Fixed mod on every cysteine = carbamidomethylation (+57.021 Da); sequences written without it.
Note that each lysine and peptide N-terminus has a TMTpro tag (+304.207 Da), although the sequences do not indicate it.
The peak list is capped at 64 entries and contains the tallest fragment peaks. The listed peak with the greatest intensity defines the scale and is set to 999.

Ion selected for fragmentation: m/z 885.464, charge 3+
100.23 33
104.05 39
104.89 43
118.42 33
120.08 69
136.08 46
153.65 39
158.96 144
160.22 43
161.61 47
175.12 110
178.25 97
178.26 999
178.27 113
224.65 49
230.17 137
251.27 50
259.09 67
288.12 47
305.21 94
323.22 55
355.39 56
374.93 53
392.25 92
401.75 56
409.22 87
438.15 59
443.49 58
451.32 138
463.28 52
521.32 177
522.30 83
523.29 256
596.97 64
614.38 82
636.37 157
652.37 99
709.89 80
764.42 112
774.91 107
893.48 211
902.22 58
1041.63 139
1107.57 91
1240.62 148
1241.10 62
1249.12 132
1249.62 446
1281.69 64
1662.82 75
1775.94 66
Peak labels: y1 +R = 175.12; y3 +SF = 409.22; y4 +L = 522.30; y6 +SK = 1041.63; y6++ = 521.32; y8++ +FD = 652.37; y9++ +D = 709.89; y11 +DE = 1662.82; b1 +S = 392.25; b2 +M = 523.29; b3 +I = 636.37; b4 +Q = 764.42; b5 +E = 893.48; b7 +VD = 1107.57; b16++ = 1240.62; imm(M) = 104.05; imm(F) = 120.08; cleaved tag = 305.21
Ranked matches: {"SMIQEVDEDFDSKLSFR": "99%"}
Chemical formula: C104[13C]14H186N24[15N]4O38S; Share of listed intensity explained: 37%; Backbone bonds with an ion: 13 of 16; Protein match: EF-hand domain-containing protein D2 (Efhd2, Q9D8Y0); Species: Mus musculus

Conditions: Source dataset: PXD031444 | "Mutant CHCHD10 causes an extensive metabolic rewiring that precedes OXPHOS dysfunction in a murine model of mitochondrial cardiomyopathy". Species of origin: Mus musculus. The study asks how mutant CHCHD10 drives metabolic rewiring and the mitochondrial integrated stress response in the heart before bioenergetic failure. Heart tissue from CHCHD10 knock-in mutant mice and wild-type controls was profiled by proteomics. Recorded for this sample: material: heart. enzyme=trypsin. Acquired on Orbitrap Fusion Lumos with HCD.